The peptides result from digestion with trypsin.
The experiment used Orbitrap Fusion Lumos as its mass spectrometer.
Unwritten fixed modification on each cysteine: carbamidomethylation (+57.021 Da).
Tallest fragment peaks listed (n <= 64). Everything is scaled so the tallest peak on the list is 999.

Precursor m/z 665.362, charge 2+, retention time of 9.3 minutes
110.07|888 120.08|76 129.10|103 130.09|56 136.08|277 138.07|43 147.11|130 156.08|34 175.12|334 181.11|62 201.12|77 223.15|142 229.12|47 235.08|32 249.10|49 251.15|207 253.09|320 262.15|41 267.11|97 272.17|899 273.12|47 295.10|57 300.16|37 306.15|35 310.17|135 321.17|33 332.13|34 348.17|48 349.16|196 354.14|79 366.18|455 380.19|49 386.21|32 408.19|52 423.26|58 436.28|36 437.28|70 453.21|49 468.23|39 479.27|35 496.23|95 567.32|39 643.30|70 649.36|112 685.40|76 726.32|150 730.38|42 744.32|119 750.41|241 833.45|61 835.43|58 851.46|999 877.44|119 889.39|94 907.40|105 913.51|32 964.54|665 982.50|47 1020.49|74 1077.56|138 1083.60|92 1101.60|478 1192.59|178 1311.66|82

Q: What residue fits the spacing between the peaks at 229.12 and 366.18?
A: Gap: 137.06 | Match: histidine (H) | Residue mass: 137.06

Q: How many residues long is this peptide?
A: Number of residues: 11.

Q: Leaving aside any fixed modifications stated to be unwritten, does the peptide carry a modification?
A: No modifications to list.

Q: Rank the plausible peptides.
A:
* VEHLTTFVLDR: 0.99

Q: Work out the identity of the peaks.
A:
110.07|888[imm(H)] 120.08|76[imm(F)] 129.10|103[?] 130.09|56[?] 136.08|277[?] 138.07|43[?] 147.11|130[?] 156.08|34[?] 175.12|334[y1] 181.11|62[?] 201.12|77[a2] 223.15|142[internal HL-CO] 229.12|47[b2] 235.08|32[?] 249.10|49[internal EH-H2O] 251.15|207[internal HL] 253.09|320[?] 262.15|41[?] 267.11|97[internal EH] 272.17|899[?] 273.12|47[y2-NH3] 295.10|57[?] 300.16|37[?] 306.15|35[?] 310.17|135[?] 321.17|33[?] 332.13|34[?] 348.17|48[b3-H2O] 349.16|196[?] 354.14|79[?] 366.18|455[b3] 380.19|49[internal EHL] 386.21|32[y3-NH3] 408.19|52[?] 423.26|58[?] 436.28|36[?] 437.28|70[?] 453.21|49[?] 468.23|39[?] 479.27|35[?] 496.23|95[?] 567.32|39[?] 643.30|70[?] 649.36|112[y5] 685.40|76[?] 726.32|150[?] 730.38|42[?] 744.32|119[?] 750.41|241[y6] 833.45|61[y7-H2O] 835.43|58[?] 851.46|999[y7] 877.44|119[?] 889.39|94[?] 907.40|105[?] 913.51|32[?] 964.54|665[y8] 982.50|47[?] 1020.49|74[?] 1077.56|138[?] 1083.60|92[y9-H2O] 1101.60|478[y9] 1192.59|178[?] 1311.66|82[?]

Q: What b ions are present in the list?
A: b2 and b3.

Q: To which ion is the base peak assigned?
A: For m/z 851.46, the assignment is y7: the last 7 residues (TTFVLDR), charge 1+.

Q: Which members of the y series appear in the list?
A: y1, y5, y6, y7, y8 and y9.

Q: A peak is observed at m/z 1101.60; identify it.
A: The ion y9 accounts for m/z 1101.60: the last 9 residues (HLTTFVLDR), charge 1+.